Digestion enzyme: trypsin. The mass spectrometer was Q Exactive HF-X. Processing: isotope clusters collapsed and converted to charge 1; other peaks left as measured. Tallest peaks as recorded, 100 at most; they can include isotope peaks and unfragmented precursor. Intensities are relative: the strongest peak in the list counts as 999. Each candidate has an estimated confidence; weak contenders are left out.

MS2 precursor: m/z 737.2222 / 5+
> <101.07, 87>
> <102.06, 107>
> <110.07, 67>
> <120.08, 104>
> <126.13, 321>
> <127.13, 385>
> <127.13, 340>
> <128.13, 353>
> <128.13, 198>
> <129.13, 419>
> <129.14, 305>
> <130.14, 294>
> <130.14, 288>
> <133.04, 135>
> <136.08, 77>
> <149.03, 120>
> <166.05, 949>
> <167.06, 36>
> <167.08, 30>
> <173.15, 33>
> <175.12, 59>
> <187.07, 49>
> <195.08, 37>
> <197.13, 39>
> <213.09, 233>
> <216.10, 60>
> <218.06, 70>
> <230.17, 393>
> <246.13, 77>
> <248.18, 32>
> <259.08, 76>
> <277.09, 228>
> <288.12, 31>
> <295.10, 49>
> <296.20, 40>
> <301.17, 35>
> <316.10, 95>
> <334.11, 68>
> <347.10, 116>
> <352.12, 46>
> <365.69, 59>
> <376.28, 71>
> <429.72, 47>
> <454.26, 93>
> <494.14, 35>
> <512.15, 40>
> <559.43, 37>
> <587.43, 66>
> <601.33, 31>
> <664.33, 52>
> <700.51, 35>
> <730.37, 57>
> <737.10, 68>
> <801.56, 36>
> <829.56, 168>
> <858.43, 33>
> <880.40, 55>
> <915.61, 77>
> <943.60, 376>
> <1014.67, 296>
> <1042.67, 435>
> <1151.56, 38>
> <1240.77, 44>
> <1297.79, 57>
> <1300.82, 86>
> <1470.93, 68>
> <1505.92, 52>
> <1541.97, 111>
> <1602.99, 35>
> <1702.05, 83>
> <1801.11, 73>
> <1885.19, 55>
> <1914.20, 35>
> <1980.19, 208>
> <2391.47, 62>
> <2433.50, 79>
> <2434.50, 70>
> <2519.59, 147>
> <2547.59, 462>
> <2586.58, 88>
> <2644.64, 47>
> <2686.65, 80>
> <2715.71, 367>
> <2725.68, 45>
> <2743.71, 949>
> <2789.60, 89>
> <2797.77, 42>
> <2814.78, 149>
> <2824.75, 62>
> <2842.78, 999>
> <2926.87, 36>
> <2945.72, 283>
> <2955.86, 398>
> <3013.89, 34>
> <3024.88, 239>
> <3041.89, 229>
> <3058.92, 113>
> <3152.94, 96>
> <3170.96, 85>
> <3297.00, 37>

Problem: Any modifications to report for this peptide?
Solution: Yes, the following: a TMT 6/10/11-plex tag on the N-terminus, a TMT 6/10/11-plex tag on K1, a TMT 6/10/11-plex tag on K12, a TMT 6/10/11-plex tag on K14, carbamidomethylation on C22 and oxidation on M25.

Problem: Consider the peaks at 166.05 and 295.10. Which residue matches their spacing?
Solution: A difference of 129.05 is observed; it matches glutamate (E), residue mass 129.04.

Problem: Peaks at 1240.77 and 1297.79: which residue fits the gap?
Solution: The match is glycine (G): gap 57.02, residue mass 57.02.

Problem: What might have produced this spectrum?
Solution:
1. (tmt)-K(tmt)IENVPTGPNNK(tmt)PK(tmt)LPVVISQC(cam)GEM(ox), 99%

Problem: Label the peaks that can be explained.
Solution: 166.05 -> y1 +M(ox), 295.10 -> y2 +E, 352.12 -> y3 +G, 512.15 -> y4 +C(cam), 587.43 -> b1 +(tmt)-K(tmt), 700.51 -> b2 +I, 829.56 -> b3 +E, 943.60 -> b4 +N, 1042.67 -> b5 +V, 1240.77 -> b7 +PT, 1297.79 -> b8 +G, 1980.19 -> b12, 2547.59 -> b15 +PK(tmt)L, 2644.64 -> b16 +P, 2743.71 -> b17 +V, 2842.78 -> b18 +V, 2955.86 -> b19 +I, 3170.96 -> b21 +SQ, 277.09 -> y2-H2O, 334.11 -> y3-H2O, 494.14 -> y4-H2O, 2725.68 -> b17-H2O, 2824.75 -> b18-H2O, 3024.88 -> b20-H2O, 3152.94 -> b21-H2O, 559.43 -> a1, 801.56 -> a3, 915.61 -> a4, 1014.67 -> a5, 2519.59 -> a15, 2715.71 -> a17, 2814.78 -> a18, 187.07 -> internal GE, 197.13 -> internal VP, 216.10 -> internal SQ, 218.06 -> internal C(cam)G, 296.20 -> internal PVV, 347.10 -> internal C(cam)GE, 101.07 -> immonium Q, 102.06 -> immonium E, 133.04 -> immonium C(cam), 230.17 -> whole tag, 126.13 -> reporter, 127.13 -> reporter, 127.13 -> reporter, 128.13 -> reporter, 128.13 -> reporter, 129.13 -> reporter, 129.14 -> reporter, 130.14 -> reporter, 130.14 -> reporter, 167.06 -> y1 iso1

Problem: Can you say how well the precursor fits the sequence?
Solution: The calculated m/z comes out at 737.2227, for an error of -0.6 ppm.

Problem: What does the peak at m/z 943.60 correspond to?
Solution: m/z 943.60 is assigned as b4, that is, the first 4 residues (KIEN), charge 1+.

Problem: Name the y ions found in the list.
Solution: y1, y2, y3 and y4.